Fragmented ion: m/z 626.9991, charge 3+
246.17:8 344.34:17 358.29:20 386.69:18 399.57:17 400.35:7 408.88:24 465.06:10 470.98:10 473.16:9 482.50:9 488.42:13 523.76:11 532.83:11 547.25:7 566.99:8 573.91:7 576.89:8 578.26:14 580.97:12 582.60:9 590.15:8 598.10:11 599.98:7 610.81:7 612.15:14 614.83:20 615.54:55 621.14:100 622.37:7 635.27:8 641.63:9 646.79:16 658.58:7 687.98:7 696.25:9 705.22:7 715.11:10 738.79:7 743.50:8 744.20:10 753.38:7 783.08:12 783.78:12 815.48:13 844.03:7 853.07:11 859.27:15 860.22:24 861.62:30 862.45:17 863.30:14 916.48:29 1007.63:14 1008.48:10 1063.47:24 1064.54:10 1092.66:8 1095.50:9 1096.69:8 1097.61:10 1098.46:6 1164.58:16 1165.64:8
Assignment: [TMTpro]-C[Carbamidomethyl]LHTFTNNVIAER
Conf.: secure, 99%
Could also be: -
Elemental formula: C75[13C]7H132N22[15N]2O24S
Explained intensity: 37%
Assigned peaks: 488.42 [y4], 815.48 [y7], 916.48 [y8], 1063.47 [y9], 1164.58 [y10], 465.06 [b1], 578.26 [b2], 482.50 [b5^2+], 590.15 [b7^2+], 646.79 [b8^2+], 696.25 [b9^2+], 753.38 [b10^2+], 853.07 [b12^2+], 573.91 [y10-H2O^2+], 580.97 [b7-H2O^2+], 844.03 [b12-H2O^2+], 358.29 [b3^2+ or y3-NH3], 621.14 [p-H2O^3+], 1165.64 [y10 isotope]

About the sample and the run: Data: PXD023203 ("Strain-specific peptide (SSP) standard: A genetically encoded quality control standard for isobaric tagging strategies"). The analysed material came from Mus musculus. Sample details: material: liver; mixed channels: liver from 8 mouse strains (129S1/SvImJ, A/J, C57BL/6J, CAST/EiJ, NOD/ShiLtJ, NZO/HlLtJ, PWK/PhJ, WSB/EiJ). The peptides come from proteins digested with trypsin. Instrument: Orbitrap Eclipse (fragmentation by CID). Fragment tolerance: 0.5 m/z.